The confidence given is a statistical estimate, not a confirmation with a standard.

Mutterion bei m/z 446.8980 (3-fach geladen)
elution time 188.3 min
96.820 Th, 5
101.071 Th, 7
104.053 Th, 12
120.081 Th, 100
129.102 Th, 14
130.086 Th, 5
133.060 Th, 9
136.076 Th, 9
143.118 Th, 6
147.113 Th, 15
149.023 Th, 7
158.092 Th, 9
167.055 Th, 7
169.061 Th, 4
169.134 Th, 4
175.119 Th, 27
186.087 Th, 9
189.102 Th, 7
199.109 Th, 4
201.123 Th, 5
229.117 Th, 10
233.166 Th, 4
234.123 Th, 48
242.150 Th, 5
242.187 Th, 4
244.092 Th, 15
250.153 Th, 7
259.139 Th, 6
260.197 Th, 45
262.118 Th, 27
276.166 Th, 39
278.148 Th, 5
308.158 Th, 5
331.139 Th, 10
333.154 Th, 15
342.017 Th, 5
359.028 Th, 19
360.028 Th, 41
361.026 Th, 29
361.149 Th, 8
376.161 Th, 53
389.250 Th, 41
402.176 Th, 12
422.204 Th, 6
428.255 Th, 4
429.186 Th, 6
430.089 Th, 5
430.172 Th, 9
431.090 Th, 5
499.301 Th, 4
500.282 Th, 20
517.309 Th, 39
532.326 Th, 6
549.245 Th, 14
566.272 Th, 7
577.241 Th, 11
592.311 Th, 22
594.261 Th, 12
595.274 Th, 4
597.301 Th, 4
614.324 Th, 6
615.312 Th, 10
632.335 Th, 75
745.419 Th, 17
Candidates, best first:
1. (cam)-GFNAFIDQITR - 0.65
Marked peaks: 175.119 = y1; 276.166 = y2; 389.250 = y3; 517.309 = y4; 632.335 = y5; 745.419 = y6; 262.118 = b2; 376.161 = b3; 594.261 = b5; 158.092 = y1-NH3; 259.139 = y2-NH3; 499.301 = y4-H2O; 500.282 = y4-NH3; 250.153 = y4-H2O²⁺; 614.324 = y5-H2O; 615.312 = y5-NH3; 308.158 = y5-NH3²⁺; 429.186 = b4-H2O; 430.172 = b4-NH3; 577.241 = b5-NH3; 234.123 = a2; 566.272 = a5; 186.087 = internal-NA; 201.123 = internal-ID-CO; 229.117 = internal-ID; 242.150 = internal-QI; 244.092 = internal-DQ; 333.154 = internal-FNA; 101.071 = immonium Q; 120.081 = immonium F

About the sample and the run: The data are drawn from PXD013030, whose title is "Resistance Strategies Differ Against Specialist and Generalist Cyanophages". Recorded for this sample: organism: Synechococcus; treatment: uninfected. Digestion protease: trypsin. Spectra were recorded on Q Exactive using HCD fragmentation.